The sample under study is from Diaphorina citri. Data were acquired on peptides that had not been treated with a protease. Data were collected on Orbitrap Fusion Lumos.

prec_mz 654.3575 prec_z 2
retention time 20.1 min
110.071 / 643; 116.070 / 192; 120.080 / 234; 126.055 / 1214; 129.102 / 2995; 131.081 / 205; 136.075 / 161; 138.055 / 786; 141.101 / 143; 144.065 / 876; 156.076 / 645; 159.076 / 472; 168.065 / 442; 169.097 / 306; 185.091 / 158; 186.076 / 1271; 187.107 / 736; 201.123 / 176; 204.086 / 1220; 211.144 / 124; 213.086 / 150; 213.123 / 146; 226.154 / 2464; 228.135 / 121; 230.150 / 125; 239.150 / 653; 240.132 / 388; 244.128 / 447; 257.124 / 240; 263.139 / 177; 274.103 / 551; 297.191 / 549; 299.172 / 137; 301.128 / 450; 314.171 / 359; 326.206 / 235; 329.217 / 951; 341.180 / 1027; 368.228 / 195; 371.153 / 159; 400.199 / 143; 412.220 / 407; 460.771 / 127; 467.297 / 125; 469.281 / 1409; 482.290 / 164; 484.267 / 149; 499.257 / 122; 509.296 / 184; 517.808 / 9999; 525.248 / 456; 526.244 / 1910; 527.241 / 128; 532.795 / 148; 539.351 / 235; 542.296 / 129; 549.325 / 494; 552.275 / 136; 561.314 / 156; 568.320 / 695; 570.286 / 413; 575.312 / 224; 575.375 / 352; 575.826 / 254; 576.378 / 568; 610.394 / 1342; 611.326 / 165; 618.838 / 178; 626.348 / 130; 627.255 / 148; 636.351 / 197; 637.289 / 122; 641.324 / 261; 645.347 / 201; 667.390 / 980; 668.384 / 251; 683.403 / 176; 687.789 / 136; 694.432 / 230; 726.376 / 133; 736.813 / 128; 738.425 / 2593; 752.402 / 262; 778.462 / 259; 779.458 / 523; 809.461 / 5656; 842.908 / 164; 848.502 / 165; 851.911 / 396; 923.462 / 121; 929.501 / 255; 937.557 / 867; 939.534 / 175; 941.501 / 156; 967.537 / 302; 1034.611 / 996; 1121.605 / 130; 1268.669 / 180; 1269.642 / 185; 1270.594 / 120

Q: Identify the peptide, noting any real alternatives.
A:
1. SADPKAAVRAPGPA (confidence 0.99)

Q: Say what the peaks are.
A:
y11 2+: 517.808
y9: 809.461
y8: 738.425
int PK: 226.154
y10 2+: 469.281
y4: 341.180
y11: 1034.611
y7: 667.390
y10: 937.557
y2: 187.107
y6: 568.320
b3: 274.103
int PKA: 297.191
b2: 159.076
y3: 244.128
b6: 570.286
y5: 412.220
y2-H2O: 169.097
b10: 967.537
b7: 641.324
a2: 131.081
p-H2O 2+: 645.347
int PKAA: 368.228
y11-NH3 2+: 509.296
a10: 939.534
b4: 371.153
int DP-CO: 185.091
int DP: 213.086
b10 2+: 484.267
b11 2+: 532.795
b6-H2O: 552.275
b12: 1121.605
a6: 542.296
y10-NH3 2+: 460.771
int PKAAV: 467.297
b5: 499.257